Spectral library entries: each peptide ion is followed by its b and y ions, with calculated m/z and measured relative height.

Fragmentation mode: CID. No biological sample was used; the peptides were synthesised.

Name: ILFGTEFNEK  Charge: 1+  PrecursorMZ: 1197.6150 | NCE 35
1084.531/16 = y9+
1051.510/33 = b9+
971.447/100 = y8+
922.467/12 = b8+
824.378/48 = y7+
808.424/13 = b7+
767.357/13 = y6+
666.309/18 = y5+
661.356/15 = b6+
537.267/49 = y4+
532.313/5 = b5+
431.265/1 = b4+
390.198/10 = y3+
374.244/3 = b3+

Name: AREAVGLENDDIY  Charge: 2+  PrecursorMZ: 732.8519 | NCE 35
1283.623/6 = b12+
1237.558/2 = y11+
1170.539/15 = b11+
1055.512/4 = b10+
1037.479/6 = y9+
940.485/4 = b9+
938.410/14 = y8+
881.389/2 = y7+
826.442/13 = b8+
768.305/9 = y6+
697.399/23 = b7+
642.315/100 = b12++
639.262/4 = y5+
585.773/23 = b11++
584.315/8 = b6+
528.259/7 = b10++
527.294/18 = b5+
428.225/6 = b4+
410.192/1 = y3+
357.188/2 = b3+
295.165/2 = y2+
228.146/1 = b2+

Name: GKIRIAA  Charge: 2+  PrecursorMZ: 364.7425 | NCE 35
639.430/7 = b6+
568.393/11 = b5+
543.361/100 = y5+
455.309/8 = b4+
430.277/25 = y4+
336.232/6 = y6++
320.219/57 = b6++
299.208/7 = b3+
284.700/6 = b5++
274.176/2 = y3+
272.184/2 = y5++
228.158/1 = b4++
186.124/34 = b2+
161.092/5 = y2+

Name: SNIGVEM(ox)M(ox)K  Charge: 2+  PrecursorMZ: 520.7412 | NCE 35
894.370/2 = b8+
839.400/25 = y7+
726.316/100 = y6+
669.295/16 = y5+
600.299/4 = b6+
570.226/52 = y4+
477.225/3 = y8++
471.256/18 = b5+
441.184/11 = y3+
420.204/35 = y7++
372.188/6 = b4+
315.166/18 = b3+
294.148/2 = y2+
202.082/34 = b2+

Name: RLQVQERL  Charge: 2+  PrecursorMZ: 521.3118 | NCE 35
885.515/12 = y7+
772.431/10 = y6+
754.421/44 = b6+
644.373/3 = y5+
625.378/22 = b5+
545.304/2 = y4+
497.319/17 = b4+
455.764/100 = b7++
443.261/2 = y7++
417.246/2 = y3+
398.251/10 = b3+
377.714/2 = b6++
288.203/32 = y2+
270.192/4 = b2+

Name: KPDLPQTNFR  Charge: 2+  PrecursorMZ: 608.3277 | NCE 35
1087.553/37 = y9+
1041.536/4 = b9+
990.500/49 = y8+
894.468/3 = b8+
875.473/56 = y7+
780.425/2 = b7+
762.389/100 = y6+
679.377/3 = b6+
665.337/4 = y5+
551.319/8 = b5+
544.280/68 = y9++
537.278/11 = y4+
521.272/4 = b9++
495.754/3 = y8++
454.266/31 = b4+
447.738/1 = b8++
438.240/7 = y7++
436.230/13 = y3+
381.698/5 = y6++
341.182/17 = b3+
340.192/1 = b6++
322.187/8 = y2+
226.155/16 = b2+
175.119/2 = y1+

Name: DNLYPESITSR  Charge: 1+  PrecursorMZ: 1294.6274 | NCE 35
1179.600/100 = y10+
1065.557/3 = y9+
952.473/3 = y8+
789.410/4 = y7+
563.315/8 = y5+

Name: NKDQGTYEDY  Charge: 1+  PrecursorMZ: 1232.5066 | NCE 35
1118.464/6 = y9+
1051.433/100 = b9+
990.369/5 = y8+
936.406/22 = b8+
875.342/12 = y7+
807.363/14 = b7+
747.283/3 = y6+
690.262/2 = y5+
644.300/6 = b6+
543.252/2 = b5+
486.231/2 = b4+